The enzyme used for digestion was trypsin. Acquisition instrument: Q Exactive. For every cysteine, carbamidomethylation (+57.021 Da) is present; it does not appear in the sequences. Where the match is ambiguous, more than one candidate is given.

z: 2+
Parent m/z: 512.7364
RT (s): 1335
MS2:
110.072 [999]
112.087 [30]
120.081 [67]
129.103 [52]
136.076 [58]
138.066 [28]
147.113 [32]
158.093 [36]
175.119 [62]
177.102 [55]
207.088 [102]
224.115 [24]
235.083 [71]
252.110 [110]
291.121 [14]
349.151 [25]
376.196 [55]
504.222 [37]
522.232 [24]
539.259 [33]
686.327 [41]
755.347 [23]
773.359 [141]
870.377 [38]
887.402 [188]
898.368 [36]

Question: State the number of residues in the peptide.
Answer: Length: 9 residues.

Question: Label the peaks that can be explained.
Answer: immonium H 110.072; immonium R-NH3 112.087; immonium F 120.081; immonium Y 136.076; y1-NH3 158.093; y1 175.119; a2 224.115; b2-NH3 235.083; b2 252.110; internal-NSF 349.151; y4 376.196; p-NH3^2+ 504.222; y5-NH3 522.232; y5 539.259; y6 686.327; y7-H2O 755.347; y7 773.359; y8-NH3 870.377; y8 887.402

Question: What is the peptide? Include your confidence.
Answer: HNSFYGSGR
Confidence in the match: 99%